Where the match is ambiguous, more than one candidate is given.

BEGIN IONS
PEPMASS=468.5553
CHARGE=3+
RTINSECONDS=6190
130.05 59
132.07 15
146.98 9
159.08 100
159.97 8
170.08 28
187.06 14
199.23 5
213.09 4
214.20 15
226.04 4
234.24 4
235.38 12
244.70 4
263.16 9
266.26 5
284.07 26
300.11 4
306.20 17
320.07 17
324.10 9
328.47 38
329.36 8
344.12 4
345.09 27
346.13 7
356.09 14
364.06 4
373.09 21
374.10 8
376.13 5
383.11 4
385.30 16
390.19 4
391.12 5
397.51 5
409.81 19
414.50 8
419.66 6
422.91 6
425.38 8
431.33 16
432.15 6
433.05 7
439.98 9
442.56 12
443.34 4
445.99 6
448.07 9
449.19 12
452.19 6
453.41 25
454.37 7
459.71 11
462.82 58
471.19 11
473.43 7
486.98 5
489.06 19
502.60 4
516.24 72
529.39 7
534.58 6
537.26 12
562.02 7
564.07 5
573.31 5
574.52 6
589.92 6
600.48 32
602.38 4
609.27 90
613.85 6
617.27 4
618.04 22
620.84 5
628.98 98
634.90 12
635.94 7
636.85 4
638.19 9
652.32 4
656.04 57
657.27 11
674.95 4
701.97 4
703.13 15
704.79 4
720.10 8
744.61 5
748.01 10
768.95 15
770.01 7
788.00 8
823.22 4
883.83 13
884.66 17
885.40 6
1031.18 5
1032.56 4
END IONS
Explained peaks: 130.05 y1-17 | 146.98 y1 | 159.08 imm W | 284.07 y2 | 328.47 y5^2 | 345.09 a2 | 373.09 b2 | 374.10 b2+i | 385.30 y6^2 | 442.56 y7^2 | 452.19 y4-18 | 462.82 precursor-18^3 | 516.24 y8^2 | 609.27 y9^2 | 628.98 b9^2 | 656.04 y5
Proposed peptide: WWFDLWGEHK 0.99
Formula: C71H86N16O15 | Calculated monoisotopic mass: 1402.6459 Da | Matched intensity: 48% | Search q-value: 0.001 | Precursor neutral mass: 1402.644 Da | Order not fixed by the main ion series: W6-E8

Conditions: Digestion: trypsin. The instrument was Orbitrap Fusion Lumos, and the fragmentation method was HCD. Low-resolution MS/MS; allow 0.5 m/z on fragment masses.